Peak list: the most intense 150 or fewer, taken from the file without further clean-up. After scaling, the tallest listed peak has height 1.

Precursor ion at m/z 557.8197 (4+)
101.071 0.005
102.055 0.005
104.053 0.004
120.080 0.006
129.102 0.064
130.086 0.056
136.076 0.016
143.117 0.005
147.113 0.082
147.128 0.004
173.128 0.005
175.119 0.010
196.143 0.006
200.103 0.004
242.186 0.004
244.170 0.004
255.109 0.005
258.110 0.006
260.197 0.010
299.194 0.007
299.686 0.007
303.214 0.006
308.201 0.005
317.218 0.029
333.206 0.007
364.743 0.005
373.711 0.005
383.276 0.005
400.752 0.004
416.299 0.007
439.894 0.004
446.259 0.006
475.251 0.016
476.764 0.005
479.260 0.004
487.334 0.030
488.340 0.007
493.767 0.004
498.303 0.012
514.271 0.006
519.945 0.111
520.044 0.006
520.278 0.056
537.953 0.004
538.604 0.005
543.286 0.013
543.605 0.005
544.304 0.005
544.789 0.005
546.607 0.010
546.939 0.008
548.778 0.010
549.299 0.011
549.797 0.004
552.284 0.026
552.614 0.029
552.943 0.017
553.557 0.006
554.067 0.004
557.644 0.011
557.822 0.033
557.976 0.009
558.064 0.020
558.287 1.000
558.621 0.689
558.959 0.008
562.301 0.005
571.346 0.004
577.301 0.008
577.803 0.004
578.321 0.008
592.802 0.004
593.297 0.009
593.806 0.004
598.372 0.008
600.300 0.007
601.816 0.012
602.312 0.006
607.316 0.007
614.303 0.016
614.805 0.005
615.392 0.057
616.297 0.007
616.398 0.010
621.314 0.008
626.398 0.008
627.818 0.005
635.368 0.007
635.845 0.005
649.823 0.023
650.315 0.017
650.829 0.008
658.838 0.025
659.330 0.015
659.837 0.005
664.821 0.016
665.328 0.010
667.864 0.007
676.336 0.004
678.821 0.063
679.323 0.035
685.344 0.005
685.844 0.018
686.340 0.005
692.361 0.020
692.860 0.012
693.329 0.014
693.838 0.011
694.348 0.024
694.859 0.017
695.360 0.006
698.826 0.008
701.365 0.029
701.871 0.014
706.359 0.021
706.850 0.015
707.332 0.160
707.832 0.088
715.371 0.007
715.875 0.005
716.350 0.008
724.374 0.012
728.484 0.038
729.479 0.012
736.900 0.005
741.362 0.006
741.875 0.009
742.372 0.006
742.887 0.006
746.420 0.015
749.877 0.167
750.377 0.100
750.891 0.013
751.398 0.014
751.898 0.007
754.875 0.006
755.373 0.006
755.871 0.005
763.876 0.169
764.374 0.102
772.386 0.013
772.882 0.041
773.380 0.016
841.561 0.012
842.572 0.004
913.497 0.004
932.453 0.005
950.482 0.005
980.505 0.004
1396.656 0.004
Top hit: RLLDKTTMENNALIQALKR (99%)
Mods: none; Monoisotopic mass: 2227.2471 Da; Error: +1.2 ppm; Explained intensity: 11%; Backbone bonds with an ion: 15 of 18; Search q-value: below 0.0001; From protein: Tetratricopeptide TPR_2 repeat protein (Amuc_1943, B2UNP0); Location: 189-207; Species: Akkermansia muciniphila; Neutral mass: 2227.250 Da; Order taken from the database: R1-L3, T7-M8
Peak assignments: {"101.071": "imm Q", "102.055": "imm E", "104.053": "imm M", "175.119": "y1", "244.170": "y4++", "299.686": "y5-NH3++", "303.214": "y2", "308.201": "y5++", "364.743": "y6++", "383.276": "b3", "416.299": "y3", "487.334": "y4", "488.340": "y4 M+1", "498.303": "b4", "544.789": "b9++", "553.557": "prec-NH3++++", "557.822": "prec++++", "592.802": "b10-H2O++", "593.297": "b10-NH3++", "598.372": "y5-NH3", "601.816": "b10++", "602.312": "b10++ M+1", "615.392": "y5", "616.398": "y5 M+1", "626.398": "b5", "635.368": "y11++", "649.823": "b11-H2O++", "650.315": "b11-NH3++", "658.838": "b11++", "685.344": "b12-H2O++", "685.844": "b12-NH3++", "686.340": "b12-NH3++ M+1", "694.348": "b12++", "728.484": "y6", "750.891": "b13++", "751.398": "y13++", "751.898": "y13++ M+1", "841.561": "y7", "842.572": "y7 M+1"}
Likely interfering peptide: DRGLTYSRFMEGLK (3+, m/z 558.29): y1 147.113, y2 260.197, y3 317.218, y4 446.259, b5 543.286, y5 577.301, y6 724.374

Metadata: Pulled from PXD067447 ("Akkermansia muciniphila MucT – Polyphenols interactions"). The sample originates from Akkermansia muciniphila ATCC BAA-835. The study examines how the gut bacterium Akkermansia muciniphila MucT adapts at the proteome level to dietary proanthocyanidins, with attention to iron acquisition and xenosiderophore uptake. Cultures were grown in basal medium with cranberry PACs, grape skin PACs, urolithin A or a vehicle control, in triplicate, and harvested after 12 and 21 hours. Experimental condition: strain: MucT (ATCC BAA-835); material: cells; medium: basal medium; treatment: vehicle control; time: 12 h. Protease: trypsin. The mass spectrometer used was Orbitrap Exploris 480, with HCD as the fragmentation method.